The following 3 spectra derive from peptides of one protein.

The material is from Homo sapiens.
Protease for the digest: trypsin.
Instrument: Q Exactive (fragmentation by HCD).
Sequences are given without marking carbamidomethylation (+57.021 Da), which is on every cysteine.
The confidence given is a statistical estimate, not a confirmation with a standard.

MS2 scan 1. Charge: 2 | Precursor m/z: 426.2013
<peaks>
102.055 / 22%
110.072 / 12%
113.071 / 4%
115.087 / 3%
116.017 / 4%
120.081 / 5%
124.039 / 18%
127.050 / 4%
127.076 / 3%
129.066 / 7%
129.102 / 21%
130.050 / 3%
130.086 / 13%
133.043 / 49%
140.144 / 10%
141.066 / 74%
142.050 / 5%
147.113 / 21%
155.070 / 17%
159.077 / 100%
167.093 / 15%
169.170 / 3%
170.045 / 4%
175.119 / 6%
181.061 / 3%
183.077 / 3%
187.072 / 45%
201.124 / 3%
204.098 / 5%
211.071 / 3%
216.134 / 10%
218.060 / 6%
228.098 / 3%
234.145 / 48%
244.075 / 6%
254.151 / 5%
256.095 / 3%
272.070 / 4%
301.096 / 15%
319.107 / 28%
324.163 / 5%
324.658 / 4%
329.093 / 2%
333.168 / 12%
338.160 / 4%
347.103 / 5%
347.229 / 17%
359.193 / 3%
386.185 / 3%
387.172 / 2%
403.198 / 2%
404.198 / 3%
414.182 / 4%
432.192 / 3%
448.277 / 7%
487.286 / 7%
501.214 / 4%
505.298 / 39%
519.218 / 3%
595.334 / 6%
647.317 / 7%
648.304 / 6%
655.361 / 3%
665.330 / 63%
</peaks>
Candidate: GECGTLSK
Confidence: 99%
Identified fragments: {"a(2)": 159.08, "y(6)": 665.33, "C(cam) immonium": 133.04, "y(2)": 234.15, "b(2)": 187.07, "y(5)": 505.30, "a(3)": 319.11, "E immonium": 102.06, "y(1)-H2O": 129.10, "y(1)": 147.11, "y(3)": 347.23, "y(1)-NH3": 130.09, "y(6)^2": 333.17, "y(2)-H2O": 216.13, "y(5)-H2O": 487.29, "y(4)": 448.28, "y(6)-H2O": 647.32, "y(6)-NH3": 648.30, "internal-CG": 218.06, "y(6)-H2O^2": 324.16, "b(3)": 347.10, "y(6)-NH3^2": 324.66, "internal-LS": 201.12, "internal-GTLS": 359.19, "internal-CGTL": 432.19, "b(3)-H2O": 329.09}

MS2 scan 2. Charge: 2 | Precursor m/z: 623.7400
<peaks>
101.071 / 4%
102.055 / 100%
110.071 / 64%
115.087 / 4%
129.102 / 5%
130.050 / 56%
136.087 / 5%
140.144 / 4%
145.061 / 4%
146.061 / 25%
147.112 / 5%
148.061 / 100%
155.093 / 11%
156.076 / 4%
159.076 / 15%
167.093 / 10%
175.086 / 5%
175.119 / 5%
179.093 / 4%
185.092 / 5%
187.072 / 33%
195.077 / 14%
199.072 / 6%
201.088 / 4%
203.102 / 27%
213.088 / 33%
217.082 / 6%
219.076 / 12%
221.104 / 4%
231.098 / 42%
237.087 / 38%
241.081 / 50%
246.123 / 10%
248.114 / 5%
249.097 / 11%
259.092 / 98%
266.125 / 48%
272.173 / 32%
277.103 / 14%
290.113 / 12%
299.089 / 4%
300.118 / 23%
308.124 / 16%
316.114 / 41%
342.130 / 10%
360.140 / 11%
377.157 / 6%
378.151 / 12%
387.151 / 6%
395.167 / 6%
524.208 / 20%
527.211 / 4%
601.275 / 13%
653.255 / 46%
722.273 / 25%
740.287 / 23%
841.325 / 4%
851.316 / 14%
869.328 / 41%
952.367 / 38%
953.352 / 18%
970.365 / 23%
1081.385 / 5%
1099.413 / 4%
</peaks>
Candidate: HQEEESETEE
Confidence: 99%
Identified fragments: {"E immonium": 102.06, "y(1)": 148.06, "y(2)-H2O": 259.09, "H immonium": 110.07, "y(1)-H2O": 130.05, "b(2)": 266.13, "b(5)": 653.26, "internal-ET": 231.10, "b(7)": 869.33, "b(8)-H2O": 952.37, "internal-ET-H2O": 213.09, "internal-ET-CO": 203.10, "b(6)-H2O": 722.27, "b(6)": 740.29, "b(4)": 524.21, "b(8)-NH3": 953.35, "y(2)": 277.10, "b(7)-H2O": 851.32, "y(3)": 378.15, "y(3)-H2O": 360.14, "b(2)-NH3": 249.10, "internal-QEE": 387.15, "internal-ES": 217.08, "internal-ES-H2O": 199.07, "b(3)-H2O": 377.16, "b(3)": 395.17, "b(2)-H2O": 248.11, "Q immonium": 101.07, "b(9)": 1099.41}

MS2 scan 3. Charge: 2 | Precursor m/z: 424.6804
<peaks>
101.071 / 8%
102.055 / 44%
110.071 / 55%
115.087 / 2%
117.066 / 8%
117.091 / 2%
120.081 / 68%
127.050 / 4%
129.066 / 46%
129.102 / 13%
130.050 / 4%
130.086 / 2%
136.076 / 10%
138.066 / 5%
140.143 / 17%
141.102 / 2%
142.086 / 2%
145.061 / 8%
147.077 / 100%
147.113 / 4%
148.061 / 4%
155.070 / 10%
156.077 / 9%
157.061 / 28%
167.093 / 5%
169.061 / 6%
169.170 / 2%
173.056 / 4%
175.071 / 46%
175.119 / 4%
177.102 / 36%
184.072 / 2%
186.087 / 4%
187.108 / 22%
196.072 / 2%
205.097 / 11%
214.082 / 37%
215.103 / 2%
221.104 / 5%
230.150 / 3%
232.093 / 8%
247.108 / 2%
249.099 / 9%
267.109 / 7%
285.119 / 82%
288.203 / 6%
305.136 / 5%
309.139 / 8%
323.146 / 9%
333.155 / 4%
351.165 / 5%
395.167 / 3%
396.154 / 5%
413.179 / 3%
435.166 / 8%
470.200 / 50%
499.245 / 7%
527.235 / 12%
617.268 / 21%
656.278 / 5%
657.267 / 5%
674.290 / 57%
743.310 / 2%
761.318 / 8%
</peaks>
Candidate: SSGFGQHE
Confidence: 99%
Identified fragments: {"a(2)": 147.08, "y(2)": 285.12, "F immonium": 120.08, "y(6)": 674.29, "H immonium": 110.07, "y(4)": 470.20, "b(2)": 175.07, "E immonium": 102.06, "b(3)-H2O": 214.08, "internal-GF-CO": 177.10, "b(2)-H2O": 157.06, "y(5)": 617.27, "internal-GF": 205.10, "internal-GQH": 323.15, "Q immonium": 101.07, "internal-SG-CO": 117.07, "y(5)^2": 309.14, "b(3)": 232.09, "internal-SG": 145.06, "y(7)": 761.32, "y(2)-H2O": 267.11, "y(6)-NH3": 657.27, "y(3)-NH3": 396.15, "y(6)-H2O": 656.28, "y(1)": 148.06, "internal-FGQ": 333.16, "y(1)-H2O": 130.05, "internal-GQ": 186.09, "internal-SG-H2O": 127.05, "y(3)": 413.18, "y(3)-H2O": 395.17, "y(7)-H2O": 743.31}

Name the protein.
Filaggrin-2 (FLG2, Q5D862).